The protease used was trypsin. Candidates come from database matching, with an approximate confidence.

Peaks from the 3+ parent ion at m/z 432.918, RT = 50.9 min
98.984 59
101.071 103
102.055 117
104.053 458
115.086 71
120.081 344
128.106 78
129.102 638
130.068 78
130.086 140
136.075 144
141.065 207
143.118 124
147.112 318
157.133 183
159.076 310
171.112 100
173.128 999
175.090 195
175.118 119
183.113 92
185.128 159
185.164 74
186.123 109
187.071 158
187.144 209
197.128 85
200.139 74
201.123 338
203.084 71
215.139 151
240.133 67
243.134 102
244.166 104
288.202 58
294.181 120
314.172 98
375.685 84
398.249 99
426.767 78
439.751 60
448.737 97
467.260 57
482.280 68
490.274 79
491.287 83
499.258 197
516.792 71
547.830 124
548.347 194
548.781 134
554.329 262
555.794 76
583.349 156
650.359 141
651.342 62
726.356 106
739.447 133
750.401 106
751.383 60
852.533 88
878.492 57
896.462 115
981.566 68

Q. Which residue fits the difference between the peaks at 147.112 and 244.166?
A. Observed difference: 97.054. Matching residue: proline (P). Residue mass: 97.053.

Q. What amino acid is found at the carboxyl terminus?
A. Lysine (K).

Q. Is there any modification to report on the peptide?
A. No.

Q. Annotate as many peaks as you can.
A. 129.102 -> y1-H2O | 104.053 -> imm. M | 147.112 -> y1 | 554.329 -> y5 | 175.090 -> a2 | 583.349 -> y11(2+) | 130.086 -> y1-NH3 | 739.447 -> y7 | 547.830 -> y10(2+) | 102.055 -> imm. E | 244.166 -> y2 | 314.172 -> internal AIE | 852.533 -> y8 | 491.287 -> y9(2+) | 426.767 -> y8(2+) | 203.084 -> b2 | 981.566 -> y9 | 482.280 -> y9-H2O(2+)

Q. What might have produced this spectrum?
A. MAIELGKPVNPK
Probability correct: 99%
Other candidates: nothing close

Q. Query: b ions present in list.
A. b2.

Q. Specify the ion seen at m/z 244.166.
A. The ion y2 gives the peak at m/z 244.166; it corresponds to the last 2 residues (PK), charge 1+.